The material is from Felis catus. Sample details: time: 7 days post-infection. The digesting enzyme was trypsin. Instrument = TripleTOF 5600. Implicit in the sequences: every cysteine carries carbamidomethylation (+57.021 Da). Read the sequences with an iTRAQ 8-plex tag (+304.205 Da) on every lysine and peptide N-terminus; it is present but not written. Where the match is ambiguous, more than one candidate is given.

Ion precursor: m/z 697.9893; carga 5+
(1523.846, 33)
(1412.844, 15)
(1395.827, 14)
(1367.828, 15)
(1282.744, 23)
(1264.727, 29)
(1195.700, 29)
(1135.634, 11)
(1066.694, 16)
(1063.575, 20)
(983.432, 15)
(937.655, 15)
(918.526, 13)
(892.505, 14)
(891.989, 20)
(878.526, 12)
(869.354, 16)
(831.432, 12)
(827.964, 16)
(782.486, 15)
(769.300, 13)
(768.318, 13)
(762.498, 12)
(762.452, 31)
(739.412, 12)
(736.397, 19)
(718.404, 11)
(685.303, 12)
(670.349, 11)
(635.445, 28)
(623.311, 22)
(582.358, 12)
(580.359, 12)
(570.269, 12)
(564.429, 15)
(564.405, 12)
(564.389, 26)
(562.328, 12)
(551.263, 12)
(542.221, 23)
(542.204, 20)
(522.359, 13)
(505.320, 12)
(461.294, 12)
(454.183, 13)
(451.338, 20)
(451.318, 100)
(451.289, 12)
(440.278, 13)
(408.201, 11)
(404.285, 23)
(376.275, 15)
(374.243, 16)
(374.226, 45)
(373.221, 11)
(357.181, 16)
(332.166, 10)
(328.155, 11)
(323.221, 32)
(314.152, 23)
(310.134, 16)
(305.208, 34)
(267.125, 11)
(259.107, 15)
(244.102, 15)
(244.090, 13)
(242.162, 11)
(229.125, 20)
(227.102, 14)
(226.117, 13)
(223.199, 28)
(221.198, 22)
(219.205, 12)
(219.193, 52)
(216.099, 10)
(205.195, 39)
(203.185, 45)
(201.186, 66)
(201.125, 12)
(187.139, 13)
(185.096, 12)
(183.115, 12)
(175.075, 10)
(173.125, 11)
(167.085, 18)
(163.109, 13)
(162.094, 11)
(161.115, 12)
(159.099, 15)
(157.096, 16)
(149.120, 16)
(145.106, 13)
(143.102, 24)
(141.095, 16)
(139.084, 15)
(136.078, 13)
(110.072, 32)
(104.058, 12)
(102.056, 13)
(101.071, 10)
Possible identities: {"VTKEESLQMQVQDILEQNEALK": "99%"}
PTMs: only the fixed ones
Calculated mass: 3484.9215 Da
Precursor error: -3.3 ppm
Intensity explained: 24%
Bond coverage: 13 of 21
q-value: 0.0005
Protein: Ribosome receptor lysine/proline rich domain-containing protein (KTN1, A0ABI7YP03)
Protein positions: 561-582
Protein's organism: Felis catus
Neutral mass: 3484.910 Da
Residues the ladder does not order: K3-E5, V11-L15, E16-Q17, N18-E19
Ion assignments:
- 101.071: imm. Q
- 102.056: imm. E
- 374.226: y4-NH3++
- 404.285: b1
- 451.318: y1
- 505.320: b2
- 564.405: y2
- 635.445: y3
- 762.452: b8++
- 827.964: b9++
- 878.526: y5
- 891.989: b10++
- 1135.634: y7
- 1195.700: b5
- 1264.727: b6-H2O
- 1282.744: b6
- 1367.828: a7
- 1395.827: b7